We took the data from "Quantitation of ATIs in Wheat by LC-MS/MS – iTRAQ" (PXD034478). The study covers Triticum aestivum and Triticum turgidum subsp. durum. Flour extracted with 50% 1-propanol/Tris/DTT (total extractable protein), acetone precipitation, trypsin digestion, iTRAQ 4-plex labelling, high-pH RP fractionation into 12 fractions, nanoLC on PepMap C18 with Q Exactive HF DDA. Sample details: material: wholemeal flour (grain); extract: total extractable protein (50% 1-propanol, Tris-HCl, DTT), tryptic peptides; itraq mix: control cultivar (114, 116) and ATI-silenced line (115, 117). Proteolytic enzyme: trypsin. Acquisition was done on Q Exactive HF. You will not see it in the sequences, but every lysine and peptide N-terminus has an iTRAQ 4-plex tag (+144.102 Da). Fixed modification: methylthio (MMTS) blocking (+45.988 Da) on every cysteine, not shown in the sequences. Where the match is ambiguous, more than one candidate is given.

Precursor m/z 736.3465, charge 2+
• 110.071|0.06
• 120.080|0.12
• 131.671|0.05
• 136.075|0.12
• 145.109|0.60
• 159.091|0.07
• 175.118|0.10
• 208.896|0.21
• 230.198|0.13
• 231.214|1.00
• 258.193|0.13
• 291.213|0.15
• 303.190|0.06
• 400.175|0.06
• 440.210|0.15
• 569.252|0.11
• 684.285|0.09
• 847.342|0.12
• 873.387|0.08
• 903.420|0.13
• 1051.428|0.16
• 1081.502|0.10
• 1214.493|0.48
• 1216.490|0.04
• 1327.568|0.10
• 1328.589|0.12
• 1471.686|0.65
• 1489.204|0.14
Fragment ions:
| m/z | ion |
|---|---|
| 291.21 | y1 +K |
| 440.21 | y2 +C |
| 569.25 | y3 +E |
| 684.29 | y4 +D |
| 847.34 | y5 +Y |
| 1051.43 | y7 +GF |
| 1214.49 | y8 +Y |
| 258.19 | b1 +I |
| 903.42 | b6 |
| 230.20 | a1 |
| 1471.69 | prec |
| 120.08 | imm. F |
| 136.08 | imm. Y |
| 145.11 | whole tag |
Proposed sequence: IYGFYDECK
P(correct): 99%
Modified residues: only the fixed ones
Elemental formula: C62[13C]6H98N12[15N]2O18S2
Precursor mass error: +1.2 ppm
Share of listed intensity explained: 59%
Bond coverage: 7 of 8
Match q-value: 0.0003
Neutral mass: 1470.678 Da